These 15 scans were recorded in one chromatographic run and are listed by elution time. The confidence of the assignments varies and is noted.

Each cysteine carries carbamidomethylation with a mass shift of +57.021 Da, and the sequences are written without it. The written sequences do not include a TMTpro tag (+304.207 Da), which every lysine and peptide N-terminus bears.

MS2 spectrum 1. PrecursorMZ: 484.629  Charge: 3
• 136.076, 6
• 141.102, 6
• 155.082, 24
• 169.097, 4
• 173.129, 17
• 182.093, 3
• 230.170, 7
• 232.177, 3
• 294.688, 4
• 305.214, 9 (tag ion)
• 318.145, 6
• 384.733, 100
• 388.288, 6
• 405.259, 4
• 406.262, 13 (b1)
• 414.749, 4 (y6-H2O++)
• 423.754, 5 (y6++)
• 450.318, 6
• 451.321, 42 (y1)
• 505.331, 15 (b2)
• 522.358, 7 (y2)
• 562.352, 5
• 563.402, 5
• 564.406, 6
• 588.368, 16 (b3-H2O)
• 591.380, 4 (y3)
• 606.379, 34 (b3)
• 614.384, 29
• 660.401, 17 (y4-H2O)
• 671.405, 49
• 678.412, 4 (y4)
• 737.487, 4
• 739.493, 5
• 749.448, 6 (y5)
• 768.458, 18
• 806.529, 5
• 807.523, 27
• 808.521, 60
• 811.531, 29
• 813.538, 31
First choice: TVTPASS[-18.0106]AK, probability 60% or TVTPAS[-18.0106]SAK, probability 30%
Too few site-determining ions to place the modification firmly.

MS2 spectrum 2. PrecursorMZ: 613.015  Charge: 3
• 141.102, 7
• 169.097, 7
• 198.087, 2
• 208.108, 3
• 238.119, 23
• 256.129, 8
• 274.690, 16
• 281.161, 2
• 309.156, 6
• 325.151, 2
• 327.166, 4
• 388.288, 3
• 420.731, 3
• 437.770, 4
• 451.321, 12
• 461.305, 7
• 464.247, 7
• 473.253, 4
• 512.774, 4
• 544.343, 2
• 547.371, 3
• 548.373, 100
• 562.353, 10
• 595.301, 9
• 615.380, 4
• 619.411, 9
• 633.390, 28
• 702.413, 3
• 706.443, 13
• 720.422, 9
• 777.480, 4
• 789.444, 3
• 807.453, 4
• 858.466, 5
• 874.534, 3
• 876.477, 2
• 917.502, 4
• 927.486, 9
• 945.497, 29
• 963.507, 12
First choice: unidentified

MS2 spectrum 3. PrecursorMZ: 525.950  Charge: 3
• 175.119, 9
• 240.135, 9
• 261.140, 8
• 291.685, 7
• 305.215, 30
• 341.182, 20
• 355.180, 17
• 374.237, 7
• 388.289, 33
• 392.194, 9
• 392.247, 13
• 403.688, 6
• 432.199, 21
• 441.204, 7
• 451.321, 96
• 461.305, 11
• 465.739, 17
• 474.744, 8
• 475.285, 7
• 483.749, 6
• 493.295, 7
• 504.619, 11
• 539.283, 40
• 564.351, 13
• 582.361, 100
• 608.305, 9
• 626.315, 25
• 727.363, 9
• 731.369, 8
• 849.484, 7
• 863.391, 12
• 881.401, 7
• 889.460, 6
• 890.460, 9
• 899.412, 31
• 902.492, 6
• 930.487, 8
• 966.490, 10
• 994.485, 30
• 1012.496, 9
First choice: no reliable match

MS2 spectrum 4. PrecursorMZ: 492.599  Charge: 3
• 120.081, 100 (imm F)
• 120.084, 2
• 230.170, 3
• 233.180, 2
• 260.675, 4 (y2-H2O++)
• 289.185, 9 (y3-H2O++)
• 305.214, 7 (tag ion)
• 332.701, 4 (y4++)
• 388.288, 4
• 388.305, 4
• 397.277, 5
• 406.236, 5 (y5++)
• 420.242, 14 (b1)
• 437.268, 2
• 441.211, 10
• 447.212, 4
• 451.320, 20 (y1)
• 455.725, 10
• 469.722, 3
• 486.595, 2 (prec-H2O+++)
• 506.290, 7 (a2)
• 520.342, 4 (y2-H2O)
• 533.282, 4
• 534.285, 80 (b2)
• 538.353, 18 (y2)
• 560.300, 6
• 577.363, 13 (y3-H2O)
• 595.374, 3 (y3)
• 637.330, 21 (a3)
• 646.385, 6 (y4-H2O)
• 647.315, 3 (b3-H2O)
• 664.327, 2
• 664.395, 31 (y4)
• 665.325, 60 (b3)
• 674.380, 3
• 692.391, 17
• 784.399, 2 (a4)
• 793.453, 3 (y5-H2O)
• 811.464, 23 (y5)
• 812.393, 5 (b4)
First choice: DNMFS[-18.0106]GSK, probability 80% or DNMFSGS[-18.0106]K, probability 5%
Too few site-determining ions to place the modification firmly.

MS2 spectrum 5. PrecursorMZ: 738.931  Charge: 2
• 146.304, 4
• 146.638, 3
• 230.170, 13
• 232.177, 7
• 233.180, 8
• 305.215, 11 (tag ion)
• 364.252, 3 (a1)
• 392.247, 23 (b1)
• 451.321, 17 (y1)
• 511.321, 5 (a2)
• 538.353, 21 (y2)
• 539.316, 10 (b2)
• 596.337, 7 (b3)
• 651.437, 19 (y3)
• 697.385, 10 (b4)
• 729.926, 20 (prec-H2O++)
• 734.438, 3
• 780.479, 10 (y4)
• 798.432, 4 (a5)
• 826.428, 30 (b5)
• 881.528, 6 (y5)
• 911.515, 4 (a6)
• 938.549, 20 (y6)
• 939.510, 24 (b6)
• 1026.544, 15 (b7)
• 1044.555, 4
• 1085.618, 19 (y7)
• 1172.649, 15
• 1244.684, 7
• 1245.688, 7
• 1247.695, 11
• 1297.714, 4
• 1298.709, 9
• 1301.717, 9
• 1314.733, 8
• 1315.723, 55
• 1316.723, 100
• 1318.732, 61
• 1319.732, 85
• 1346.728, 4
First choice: SFGTELSK, probability 99%
Chemical formula: C54[13C]14H111N11[15N]4O20
Calculated mass: 1475.8481 Da
Share of listed intensity explained: 40%
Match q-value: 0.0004

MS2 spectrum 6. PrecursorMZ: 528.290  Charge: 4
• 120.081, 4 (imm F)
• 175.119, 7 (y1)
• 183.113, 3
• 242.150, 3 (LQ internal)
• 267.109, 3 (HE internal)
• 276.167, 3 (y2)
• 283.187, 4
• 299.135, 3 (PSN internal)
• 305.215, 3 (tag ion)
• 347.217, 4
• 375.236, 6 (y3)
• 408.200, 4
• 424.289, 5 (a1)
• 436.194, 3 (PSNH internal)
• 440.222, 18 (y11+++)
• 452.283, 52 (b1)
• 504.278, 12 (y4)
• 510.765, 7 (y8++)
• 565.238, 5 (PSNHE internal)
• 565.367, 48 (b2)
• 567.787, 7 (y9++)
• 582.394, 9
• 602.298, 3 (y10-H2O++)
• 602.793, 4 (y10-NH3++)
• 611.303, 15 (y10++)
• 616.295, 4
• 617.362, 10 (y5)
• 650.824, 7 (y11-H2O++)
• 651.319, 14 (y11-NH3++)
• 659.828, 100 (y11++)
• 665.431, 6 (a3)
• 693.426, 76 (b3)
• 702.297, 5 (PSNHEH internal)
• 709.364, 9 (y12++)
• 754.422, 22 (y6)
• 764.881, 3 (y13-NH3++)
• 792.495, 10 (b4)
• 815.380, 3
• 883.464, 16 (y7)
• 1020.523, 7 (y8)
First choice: FLQVPSNHEHIEVTR, probability 99%
Chemical formula: C88[13C]7H149N25[15N]2O27
Calculated mass: 2109.1292 Da
Share of listed intensity explained: 94%
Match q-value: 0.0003

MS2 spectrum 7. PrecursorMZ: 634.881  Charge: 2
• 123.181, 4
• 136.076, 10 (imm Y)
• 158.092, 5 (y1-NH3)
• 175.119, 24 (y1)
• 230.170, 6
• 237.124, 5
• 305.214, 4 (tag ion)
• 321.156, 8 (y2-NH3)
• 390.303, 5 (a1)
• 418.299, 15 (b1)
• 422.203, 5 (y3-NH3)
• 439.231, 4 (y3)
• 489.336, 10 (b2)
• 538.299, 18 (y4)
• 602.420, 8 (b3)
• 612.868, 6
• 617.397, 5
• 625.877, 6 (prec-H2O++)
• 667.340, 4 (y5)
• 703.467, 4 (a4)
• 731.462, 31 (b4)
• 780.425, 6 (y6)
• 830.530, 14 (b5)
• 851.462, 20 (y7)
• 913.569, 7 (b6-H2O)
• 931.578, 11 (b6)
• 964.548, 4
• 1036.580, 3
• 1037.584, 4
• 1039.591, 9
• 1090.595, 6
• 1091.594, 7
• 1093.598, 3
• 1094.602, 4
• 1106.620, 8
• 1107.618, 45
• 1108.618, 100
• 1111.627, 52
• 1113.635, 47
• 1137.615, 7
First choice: LALEVTYR, probability 99%
Chemical formula: C52[13C]7H98N12[15N]2O16
Calculated mass: 1267.7461 Da
Share of listed intensity explained: 40%
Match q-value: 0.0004

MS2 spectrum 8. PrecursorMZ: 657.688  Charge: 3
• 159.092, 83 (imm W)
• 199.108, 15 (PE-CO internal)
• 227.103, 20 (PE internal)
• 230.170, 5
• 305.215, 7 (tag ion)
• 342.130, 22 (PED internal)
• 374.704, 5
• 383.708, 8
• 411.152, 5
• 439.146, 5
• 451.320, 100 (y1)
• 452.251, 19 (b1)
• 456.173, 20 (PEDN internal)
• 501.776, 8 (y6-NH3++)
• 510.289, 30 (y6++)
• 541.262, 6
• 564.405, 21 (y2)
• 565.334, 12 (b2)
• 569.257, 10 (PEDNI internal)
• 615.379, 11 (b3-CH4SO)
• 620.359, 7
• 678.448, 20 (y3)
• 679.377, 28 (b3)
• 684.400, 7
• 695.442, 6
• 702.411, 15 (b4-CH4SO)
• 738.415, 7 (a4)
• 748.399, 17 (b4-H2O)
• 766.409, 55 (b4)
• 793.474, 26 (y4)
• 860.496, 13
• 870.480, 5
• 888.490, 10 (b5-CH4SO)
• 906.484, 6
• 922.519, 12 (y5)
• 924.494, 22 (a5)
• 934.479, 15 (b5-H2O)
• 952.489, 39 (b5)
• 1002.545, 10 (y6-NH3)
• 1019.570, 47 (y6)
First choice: M[+15.9949]LNSWPEDNIK, probability 99%
Chemical formula: C75[13C]14H141N17[15N]4O26S
Calculated mass: 1970.0428 Da
Share of listed intensity explained: 90%
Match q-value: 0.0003

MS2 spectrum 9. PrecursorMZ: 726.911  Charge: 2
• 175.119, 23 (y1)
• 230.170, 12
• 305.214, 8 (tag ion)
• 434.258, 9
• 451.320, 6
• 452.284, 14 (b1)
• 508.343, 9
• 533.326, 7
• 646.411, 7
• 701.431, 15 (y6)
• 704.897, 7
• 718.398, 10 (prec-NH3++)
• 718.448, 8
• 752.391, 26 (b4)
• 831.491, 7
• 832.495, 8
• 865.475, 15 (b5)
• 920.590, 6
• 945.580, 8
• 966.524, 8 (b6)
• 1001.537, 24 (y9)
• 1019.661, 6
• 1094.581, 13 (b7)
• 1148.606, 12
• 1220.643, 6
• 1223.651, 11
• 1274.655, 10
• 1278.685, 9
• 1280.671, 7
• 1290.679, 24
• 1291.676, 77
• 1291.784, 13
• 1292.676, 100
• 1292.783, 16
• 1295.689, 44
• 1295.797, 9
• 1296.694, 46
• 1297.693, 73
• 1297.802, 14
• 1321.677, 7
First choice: FGNEITQLAR, probability 99%
Chemical formula: C58[13C]7H106N16[15N]2O19
Calculated mass: 1451.8057 Da
Share of listed intensity explained: 21%
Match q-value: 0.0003

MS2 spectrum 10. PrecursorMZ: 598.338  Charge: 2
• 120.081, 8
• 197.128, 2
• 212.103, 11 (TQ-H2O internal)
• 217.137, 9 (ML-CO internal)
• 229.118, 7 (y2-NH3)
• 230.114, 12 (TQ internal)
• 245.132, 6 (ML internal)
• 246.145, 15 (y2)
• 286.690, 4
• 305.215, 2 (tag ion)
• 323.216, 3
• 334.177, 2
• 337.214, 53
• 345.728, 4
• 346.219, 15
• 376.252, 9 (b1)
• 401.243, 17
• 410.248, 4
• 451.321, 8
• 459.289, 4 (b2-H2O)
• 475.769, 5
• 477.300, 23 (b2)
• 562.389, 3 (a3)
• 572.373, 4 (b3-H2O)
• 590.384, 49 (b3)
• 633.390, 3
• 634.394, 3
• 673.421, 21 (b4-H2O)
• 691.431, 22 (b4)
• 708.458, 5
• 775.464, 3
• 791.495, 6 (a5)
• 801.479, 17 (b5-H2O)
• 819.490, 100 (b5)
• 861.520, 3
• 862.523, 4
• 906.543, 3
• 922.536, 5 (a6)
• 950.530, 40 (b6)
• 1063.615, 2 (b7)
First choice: ATLTQMLN, probability 99%
Chemical formula: C45[13C]7H91N11[15N]2O16S
Calculated mass: 1194.6603 Da
Share of listed intensity explained: 71%
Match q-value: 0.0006

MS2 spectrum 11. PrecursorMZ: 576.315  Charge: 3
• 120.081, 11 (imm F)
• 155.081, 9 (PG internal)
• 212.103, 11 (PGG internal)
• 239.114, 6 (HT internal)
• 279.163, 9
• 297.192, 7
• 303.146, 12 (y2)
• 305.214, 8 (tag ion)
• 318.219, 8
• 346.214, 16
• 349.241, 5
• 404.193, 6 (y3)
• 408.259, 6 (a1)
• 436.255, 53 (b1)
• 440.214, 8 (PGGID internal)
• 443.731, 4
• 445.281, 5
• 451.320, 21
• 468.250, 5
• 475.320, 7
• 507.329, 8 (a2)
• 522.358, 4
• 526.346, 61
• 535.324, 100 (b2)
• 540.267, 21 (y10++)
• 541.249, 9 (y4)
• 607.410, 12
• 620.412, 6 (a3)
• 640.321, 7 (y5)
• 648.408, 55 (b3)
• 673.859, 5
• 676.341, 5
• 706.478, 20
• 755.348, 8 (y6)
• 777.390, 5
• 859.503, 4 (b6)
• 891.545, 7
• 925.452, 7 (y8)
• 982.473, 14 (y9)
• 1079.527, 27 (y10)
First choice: MVIPGGIDVHTHF, probability 99%
Chemical formula: C73[13C]7H124N18[15N]2O20S
Calculated mass: 1725.9197 Da
Share of listed intensity explained: 66%
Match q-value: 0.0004

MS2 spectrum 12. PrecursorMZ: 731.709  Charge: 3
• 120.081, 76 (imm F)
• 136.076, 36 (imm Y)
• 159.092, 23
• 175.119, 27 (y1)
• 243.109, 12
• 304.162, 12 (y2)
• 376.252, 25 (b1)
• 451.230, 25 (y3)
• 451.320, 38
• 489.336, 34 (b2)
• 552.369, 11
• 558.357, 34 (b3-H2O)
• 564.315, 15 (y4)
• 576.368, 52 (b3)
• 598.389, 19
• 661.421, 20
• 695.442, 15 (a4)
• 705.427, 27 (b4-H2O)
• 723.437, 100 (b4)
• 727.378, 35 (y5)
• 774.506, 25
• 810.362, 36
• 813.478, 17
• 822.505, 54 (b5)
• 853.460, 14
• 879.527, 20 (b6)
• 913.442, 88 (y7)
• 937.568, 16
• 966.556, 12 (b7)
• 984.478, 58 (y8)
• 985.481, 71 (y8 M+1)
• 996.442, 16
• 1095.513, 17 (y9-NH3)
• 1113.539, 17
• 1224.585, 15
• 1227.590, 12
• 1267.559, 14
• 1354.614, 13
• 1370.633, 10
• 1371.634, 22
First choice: AISFVGSN[+0.9840]QAGEYIFER, probability 65% or AISFVGSNQ[+0.9840]AGEYIFER, probability 30%
Too few site-determining ions to place the modification firmly.

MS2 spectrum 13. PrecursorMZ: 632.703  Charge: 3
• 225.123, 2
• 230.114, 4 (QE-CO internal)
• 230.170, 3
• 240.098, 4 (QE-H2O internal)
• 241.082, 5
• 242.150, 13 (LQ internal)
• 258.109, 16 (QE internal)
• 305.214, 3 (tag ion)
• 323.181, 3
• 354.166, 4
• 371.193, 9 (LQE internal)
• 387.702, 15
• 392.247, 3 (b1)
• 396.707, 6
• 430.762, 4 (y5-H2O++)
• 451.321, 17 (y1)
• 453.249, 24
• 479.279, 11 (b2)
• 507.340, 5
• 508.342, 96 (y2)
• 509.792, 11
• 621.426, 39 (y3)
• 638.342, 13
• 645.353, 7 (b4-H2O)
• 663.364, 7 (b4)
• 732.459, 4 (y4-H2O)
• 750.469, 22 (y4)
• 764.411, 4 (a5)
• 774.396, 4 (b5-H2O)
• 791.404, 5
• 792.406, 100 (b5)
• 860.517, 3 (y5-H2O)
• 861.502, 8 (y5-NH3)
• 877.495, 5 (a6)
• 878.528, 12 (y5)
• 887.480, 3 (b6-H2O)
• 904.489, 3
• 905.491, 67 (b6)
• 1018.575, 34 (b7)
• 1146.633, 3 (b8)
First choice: SSPSEILQELGK, probability 99%
Chemical formula: C71[13C]14H144N16[15N]4O27
Calculated mass: 1895.0861 Da
Share of listed intensity explained: 84%
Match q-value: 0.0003

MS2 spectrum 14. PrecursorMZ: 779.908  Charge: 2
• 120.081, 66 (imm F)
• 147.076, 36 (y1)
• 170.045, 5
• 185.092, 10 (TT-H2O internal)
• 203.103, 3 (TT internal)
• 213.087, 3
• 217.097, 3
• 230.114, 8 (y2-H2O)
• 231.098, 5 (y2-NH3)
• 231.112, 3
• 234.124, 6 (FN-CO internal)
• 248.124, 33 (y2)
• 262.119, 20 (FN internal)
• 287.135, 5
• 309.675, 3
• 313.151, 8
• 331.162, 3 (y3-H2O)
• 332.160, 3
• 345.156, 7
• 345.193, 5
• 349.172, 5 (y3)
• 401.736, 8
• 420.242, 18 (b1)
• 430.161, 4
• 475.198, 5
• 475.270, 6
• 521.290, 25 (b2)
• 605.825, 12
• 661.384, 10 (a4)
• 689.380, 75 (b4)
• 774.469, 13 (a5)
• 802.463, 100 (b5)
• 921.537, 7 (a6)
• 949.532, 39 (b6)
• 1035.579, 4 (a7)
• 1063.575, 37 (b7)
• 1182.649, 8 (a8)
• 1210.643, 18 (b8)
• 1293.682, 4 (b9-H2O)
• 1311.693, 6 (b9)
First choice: DTPALFNFTTQ, probability 99%
Chemical formula: C65[13C]7H108N14[15N]2O22
Calculated mass: 1557.8000 Da
Share of listed intensity explained: 88%
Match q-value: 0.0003

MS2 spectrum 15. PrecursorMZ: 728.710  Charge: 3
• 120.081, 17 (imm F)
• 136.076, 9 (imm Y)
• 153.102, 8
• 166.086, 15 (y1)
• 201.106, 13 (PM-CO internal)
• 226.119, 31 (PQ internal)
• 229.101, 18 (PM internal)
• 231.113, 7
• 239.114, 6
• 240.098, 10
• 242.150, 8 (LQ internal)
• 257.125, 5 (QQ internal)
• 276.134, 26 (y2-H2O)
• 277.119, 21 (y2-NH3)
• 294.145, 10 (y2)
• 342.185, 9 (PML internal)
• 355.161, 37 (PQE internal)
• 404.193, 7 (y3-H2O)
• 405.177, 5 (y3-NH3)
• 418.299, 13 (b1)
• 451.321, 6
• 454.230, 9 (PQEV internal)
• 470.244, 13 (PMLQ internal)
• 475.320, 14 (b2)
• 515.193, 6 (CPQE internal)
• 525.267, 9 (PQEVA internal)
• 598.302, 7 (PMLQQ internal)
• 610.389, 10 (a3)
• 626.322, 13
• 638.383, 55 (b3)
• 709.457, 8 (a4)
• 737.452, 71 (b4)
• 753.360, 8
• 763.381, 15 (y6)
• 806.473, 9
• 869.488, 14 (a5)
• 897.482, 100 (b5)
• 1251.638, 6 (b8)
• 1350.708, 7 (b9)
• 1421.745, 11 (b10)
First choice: LGYVCPQEVAPMLQQF, probability 99%
Chemical formula: C93[13C]7H155N21[15N]2O27S2
Calculated mass: 2183.1080 Da
Share of listed intensity explained: 90%
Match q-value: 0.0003

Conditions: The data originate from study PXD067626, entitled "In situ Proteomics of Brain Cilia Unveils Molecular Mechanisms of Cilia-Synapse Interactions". Organism(s): Mus musculus. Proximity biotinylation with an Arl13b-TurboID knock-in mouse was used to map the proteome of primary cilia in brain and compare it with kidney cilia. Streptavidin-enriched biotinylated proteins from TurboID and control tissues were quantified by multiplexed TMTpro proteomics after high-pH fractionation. Sample conditions: extract: streptavidin-enriched biotinylated proteins; fraction: fraction 7. Proteolysis was carried out with trypsin. Ions fragmented via HCD.